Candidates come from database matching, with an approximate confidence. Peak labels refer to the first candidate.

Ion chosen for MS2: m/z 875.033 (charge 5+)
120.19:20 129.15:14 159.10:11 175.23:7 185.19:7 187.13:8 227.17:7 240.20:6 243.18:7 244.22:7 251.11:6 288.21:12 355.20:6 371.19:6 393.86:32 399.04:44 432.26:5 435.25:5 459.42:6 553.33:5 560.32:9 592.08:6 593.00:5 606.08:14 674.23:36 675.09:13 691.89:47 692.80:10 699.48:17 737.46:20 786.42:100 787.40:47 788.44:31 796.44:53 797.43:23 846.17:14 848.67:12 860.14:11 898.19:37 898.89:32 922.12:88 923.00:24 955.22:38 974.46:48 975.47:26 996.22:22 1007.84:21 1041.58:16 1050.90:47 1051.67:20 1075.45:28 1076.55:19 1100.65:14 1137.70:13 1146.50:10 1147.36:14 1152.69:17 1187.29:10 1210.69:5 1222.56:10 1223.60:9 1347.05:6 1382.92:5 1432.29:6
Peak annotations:
* 120.19 = immonium F
* 159.10 = immonium W
* 175.23 = y1
* 240.20 = b2-H2O
* 393.86 = y6++
* 432.26 = y3
* 459.42 = y7++
* 560.32 = y4
* 606.08 = b10++
* 786.42 = y6
* 787.40 = y6 M+1
* 860.14 = b22+++
* 898.19 = b23+++ or y16++
* 922.12 = b24+++
* 955.22 = b25+++ or y25+++
* 974.46 = y8
* 975.47 = y8 M+1
* 1007.84 = b27+++
* 1050.90 = b28+++
* 1075.45 = y9
* 1076.55 = y9 M+1
* 1137.70 = b19++
* 1187.29 = b20++
* 1210.69 = b10
* 1222.56 = y10
* 1223.60 = y10 M+1
* 1347.05 = b23++
Putative peptide: KEKERPEISLPSDFEHTIHVGFDAVTGEFTGMPEQWAR
How sure: 99%
PTMs: none | Share of listed intensity explained: 53% | Cleavages seen: 15 of 37 | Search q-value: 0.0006 | From protein: Serine/threonine-protein kinase PAK 1 (PAK1, Q13153) | Taxon: Homo sapiens | Order taken from the database: K1-L10, P11-H19, G21-F22, V25-G27, P33-E34, W36-A37

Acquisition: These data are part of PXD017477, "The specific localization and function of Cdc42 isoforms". The sample analysed here came from Homo sapiens. Recorded for this sample: strain: HEK; material: cell lysate; extract: GFP-Trap immunoprecipitation, on-bead trypsin/LysC digest; time: 2 days after transfection. The protease used was trypsin. MS instrument: Orbitrap Fusion | fragmentation: HCD. Fragment tolerance: 0.5 m/z.